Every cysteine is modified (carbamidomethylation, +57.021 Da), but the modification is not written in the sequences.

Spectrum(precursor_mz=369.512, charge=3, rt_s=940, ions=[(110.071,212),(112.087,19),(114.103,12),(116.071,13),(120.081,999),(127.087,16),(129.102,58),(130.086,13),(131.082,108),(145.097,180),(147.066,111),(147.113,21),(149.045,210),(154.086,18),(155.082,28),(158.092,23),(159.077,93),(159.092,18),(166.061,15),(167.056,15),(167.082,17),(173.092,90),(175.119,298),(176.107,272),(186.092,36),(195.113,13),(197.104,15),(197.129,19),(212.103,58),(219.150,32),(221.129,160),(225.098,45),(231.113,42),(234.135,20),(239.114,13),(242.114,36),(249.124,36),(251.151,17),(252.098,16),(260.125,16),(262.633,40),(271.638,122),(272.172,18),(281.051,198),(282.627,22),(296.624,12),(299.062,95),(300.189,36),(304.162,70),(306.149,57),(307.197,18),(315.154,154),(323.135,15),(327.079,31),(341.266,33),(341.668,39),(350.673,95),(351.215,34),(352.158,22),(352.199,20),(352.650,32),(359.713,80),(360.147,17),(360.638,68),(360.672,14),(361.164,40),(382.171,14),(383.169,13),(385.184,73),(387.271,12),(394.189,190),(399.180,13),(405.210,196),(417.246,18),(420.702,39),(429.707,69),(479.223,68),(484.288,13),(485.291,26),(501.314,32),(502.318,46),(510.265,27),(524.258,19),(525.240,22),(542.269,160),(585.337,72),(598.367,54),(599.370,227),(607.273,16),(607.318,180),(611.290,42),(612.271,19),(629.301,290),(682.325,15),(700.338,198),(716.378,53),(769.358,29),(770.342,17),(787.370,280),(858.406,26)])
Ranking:
1) FTASASHTER	0.99
Share of listed intensity explained: 63%
From protein: E3 SUMO-protein ligase ZNF451 (ZNF451, Q9Y4E5)
Residues: 833-842
Organism: Homo sapiens
Order taken from the database: F1-T2
Ion assignments: 175.12 -> y(1) | 304.16 -> y(2) | 405.21 -> y(3) | 542.27 -> y(4) | 271.64 -> y(4)^2 | 629.30 -> y(5) | 315.15 -> y(5)^2 | 700.34 -> y(6) | 350.67 -> y(6)^2 | 787.37 -> y(7) | 394.19 -> y(7)^2 | 858.41 -> y(8) | 429.71 -> y(8)^2 | 249.12 -> b(2) | 158.09 -> y(1)-17 | 524.26 -> y(4)-18 | 525.24 -> y(4)-17 | 262.63 -> y(4)-18^2 | 611.29 -> y(5)-18 | 612.27 -> y(5)-17 | 306.15 -> y(5)-18^2 | 682.33 -> y(6)-18 | 341.67 -> y(6)-18^2 | 769.36 -> y(7)-18 | 770.34 -> y(7)-17 | 385.18 -> y(7)-18^2 | 420.70 -> y(8)-18^2 | 231.11 -> b(2)-18 | 221.13 -> a(2) | 131.08 -> internal AS-28 | 145.10 -> internal TA-28 | 155.08 -> internal TA-18 | 159.08 -> internal AS | 173.09 -> internal TA | 197.10 -> internal SH-28 | 225.10 -> internal SH | 239.11 -> internal HT | 242.11 -> internal TAS-18 | 260.13 -> internal TAS | 383.17 -> internal SASH | 110.07 -> imm H | 112.09 -> imm R-17 | 120.08 -> imm F

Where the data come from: The biological source of the sample is Homo sapiens. Sample details: clinical group: histologically normal; time: adult; material: testis; extract: basic reversed-phase peptide fractionation; method: basic reversed-phase fractionation, LTQ Orbitrap Elite; fraction: 21. Proteolysis: trypsin. How were the ions fragmented? By HCD.